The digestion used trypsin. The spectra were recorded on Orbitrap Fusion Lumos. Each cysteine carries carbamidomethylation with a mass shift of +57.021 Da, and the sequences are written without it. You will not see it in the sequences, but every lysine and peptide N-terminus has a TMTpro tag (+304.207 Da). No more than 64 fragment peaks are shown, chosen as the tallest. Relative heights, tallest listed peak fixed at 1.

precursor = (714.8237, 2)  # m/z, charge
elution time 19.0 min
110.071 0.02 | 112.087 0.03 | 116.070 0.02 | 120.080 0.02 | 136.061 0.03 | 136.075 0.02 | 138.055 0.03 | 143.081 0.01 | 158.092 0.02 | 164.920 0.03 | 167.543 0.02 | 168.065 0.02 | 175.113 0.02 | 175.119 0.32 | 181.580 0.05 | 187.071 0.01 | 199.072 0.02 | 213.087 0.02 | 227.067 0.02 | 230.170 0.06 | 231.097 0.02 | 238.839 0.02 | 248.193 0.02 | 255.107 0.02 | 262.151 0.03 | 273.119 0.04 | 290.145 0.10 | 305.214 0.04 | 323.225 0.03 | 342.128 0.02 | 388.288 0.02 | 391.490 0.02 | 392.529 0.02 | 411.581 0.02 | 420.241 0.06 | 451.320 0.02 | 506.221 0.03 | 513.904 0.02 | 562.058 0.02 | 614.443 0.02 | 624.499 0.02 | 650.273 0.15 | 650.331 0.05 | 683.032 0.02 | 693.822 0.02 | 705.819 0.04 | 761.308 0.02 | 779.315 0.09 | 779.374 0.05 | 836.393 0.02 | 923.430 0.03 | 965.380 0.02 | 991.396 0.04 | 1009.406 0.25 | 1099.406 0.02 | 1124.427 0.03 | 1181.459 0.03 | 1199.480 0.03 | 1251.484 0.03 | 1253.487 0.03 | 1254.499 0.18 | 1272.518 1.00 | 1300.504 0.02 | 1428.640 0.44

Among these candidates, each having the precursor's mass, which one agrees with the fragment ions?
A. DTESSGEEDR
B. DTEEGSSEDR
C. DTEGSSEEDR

B.

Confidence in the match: high
Fragment annotation: precursor = 1428.640 | y1 = 175.119 | y9 = 1009.406 | y6 = 650.273 | y2 = 290.145 | y7 = 779.315 | b1 = 420.241 | b4 = 779.374 | b3 = 650.331 | y2-NH3 = 273.119 | cleaved tag = 305.214 | precursor-H2O²⁺ = 705.819 | y9-H2O = 991.396 | y4 = 506.221 | b6 = 923.430 | Imm-R-NH3 = 112.087 | b5 = 836.393 | y1-NH3 = 158.092 | y7-H2O = 761.308